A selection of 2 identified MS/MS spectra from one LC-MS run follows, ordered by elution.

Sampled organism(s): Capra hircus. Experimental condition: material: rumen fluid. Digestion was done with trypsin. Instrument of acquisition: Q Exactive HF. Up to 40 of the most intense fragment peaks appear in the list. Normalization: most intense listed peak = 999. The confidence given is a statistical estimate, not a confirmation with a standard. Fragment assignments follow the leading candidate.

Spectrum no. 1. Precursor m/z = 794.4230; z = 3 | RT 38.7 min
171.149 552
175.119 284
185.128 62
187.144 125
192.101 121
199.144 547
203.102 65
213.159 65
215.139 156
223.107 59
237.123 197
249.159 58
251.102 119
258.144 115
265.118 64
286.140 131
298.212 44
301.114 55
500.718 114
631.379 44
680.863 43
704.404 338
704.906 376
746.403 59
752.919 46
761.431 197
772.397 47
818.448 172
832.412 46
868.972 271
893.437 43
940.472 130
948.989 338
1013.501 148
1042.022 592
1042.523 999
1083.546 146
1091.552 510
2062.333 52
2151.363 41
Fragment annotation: 175.12 y1; 704.40 y12++; 761.43 y13++; 818.45 y14++; 868.97 y15++; 948.99 y16++; 1013.50 y17++; 1042.02 y18++; 1091.55 y19++; 199.14 b2; 298.21 b3; 752.92 y13-NH3++; 940.47 y16-NH3++; 171.15 a2; 187.14 internal LT-CO; 213.16 internal VL; 215.14 internal LT; 286.14 internal VGE; 704.91 y12++ isotope; 1042.52 y18++ isotope
Matches:
1. VVVGEC(cam)TNNPESISLTVLHRR selected as M+1 (0.90)
Matched intensity: 80%
Protein match: Lipid-binding serum glycoprotein N-terminal domain-containing protein (LOC102170799, A0A452FIU2)
Organism: Capra hircus

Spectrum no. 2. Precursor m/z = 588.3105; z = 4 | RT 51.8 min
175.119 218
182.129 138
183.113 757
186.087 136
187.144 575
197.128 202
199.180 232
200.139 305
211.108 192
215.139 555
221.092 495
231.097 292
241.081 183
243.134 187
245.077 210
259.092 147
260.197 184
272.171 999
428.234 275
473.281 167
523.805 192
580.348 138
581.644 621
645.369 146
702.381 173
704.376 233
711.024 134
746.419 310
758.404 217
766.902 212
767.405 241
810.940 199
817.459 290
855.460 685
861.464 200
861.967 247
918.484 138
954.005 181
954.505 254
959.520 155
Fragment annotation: 746.42 y11++; 810.94 y12++; 861.46 y13++; 918.48 y14++; 954.01 y15++; 211.11 y3-NH3++; 861.97 y13++ isotope; 954.51 y15++ isotope
Matches:
1. ALEEANTELELKIRDWYQK selected as M+1 (0.90)
Matched intensity: 15%